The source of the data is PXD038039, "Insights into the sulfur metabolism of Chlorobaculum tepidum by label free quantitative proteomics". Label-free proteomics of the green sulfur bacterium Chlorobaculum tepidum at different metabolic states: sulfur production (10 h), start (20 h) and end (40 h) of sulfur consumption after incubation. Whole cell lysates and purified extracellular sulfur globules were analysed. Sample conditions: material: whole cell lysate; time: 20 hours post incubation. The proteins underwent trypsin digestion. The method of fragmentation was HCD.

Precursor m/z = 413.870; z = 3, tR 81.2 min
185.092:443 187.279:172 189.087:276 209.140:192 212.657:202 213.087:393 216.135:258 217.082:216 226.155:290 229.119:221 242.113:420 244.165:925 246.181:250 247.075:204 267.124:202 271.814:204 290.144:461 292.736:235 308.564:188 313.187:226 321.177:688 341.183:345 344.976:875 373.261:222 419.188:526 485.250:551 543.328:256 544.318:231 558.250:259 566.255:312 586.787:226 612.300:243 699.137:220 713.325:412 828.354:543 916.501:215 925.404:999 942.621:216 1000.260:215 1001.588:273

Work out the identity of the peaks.
290.144 is y2, 313.187 is int(SKP), 341.183 is int(KPD), 419.188 is y3, 566.255 is y4, 713.325 is y5, 828.354 is y6, 925.404 is y7

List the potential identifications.
VSKPDFFEDR
Reliability: 90%
Also possible: none in contention

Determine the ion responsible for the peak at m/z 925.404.
m/z 925.404, ion y7, the last 7 residues (PDFFEDR), charge 1+.